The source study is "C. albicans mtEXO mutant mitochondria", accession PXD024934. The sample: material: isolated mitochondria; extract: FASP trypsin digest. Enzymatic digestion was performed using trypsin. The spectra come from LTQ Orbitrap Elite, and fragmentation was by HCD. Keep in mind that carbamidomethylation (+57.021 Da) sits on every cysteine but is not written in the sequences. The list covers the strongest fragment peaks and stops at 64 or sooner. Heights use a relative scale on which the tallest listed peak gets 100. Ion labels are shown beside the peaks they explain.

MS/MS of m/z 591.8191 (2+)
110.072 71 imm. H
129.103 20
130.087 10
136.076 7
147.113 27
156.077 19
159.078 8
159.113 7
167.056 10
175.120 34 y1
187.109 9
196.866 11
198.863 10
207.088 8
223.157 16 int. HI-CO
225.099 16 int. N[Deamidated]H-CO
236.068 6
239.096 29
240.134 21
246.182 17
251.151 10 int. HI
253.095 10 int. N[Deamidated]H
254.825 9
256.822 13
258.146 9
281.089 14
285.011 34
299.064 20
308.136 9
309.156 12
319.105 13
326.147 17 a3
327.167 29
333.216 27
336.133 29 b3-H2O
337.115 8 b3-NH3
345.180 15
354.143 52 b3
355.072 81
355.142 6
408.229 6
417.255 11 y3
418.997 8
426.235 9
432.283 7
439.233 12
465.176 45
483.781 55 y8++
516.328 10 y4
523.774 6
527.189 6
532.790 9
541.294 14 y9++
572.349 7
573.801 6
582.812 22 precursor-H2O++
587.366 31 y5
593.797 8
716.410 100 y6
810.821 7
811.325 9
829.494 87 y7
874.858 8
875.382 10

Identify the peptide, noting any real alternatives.
TN[Deamidated]HIEAVNKR, secure, 99%

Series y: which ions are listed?
y1, y3, y4, y5, y6, y7, y8 and y9.